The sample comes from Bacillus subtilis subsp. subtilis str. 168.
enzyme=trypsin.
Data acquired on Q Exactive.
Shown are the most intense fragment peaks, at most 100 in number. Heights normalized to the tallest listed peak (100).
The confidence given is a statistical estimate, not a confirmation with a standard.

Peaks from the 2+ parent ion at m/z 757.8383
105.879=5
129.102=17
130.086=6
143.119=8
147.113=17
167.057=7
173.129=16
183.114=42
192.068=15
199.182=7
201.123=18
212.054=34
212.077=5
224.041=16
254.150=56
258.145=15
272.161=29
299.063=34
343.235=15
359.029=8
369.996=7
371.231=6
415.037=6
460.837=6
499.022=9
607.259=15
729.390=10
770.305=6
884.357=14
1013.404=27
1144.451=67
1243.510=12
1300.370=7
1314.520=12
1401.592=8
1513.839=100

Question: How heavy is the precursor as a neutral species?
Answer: A neutral mass of 1513.662 Da follows from (m/z − 1.00728) × 2.

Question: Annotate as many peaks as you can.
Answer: 1144.45 y9+, 254.15 b3-H2O+, 183.11 b2-H2O+, 272.16 b3+, 1013.40 y8+, 201.12 b2+, 129.10 y1-H2O+, 147.11 y1+, 173.13 a2+, 258.15 y2-H2O+, 607.26 y5+, 343.24 a4+, 884.36 y7+, 1243.51 y10+, 1401.59 y12+, 770.31 y6+, 371.23 b4+, 130.09 y1-NH3+

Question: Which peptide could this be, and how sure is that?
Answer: ISAVMENYSDEEK (near certain, 99%)

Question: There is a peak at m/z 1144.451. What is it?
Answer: m/z 1144.451 is identified as y9+, representing the last 9 residues (MENYSDEEK), charge 1+.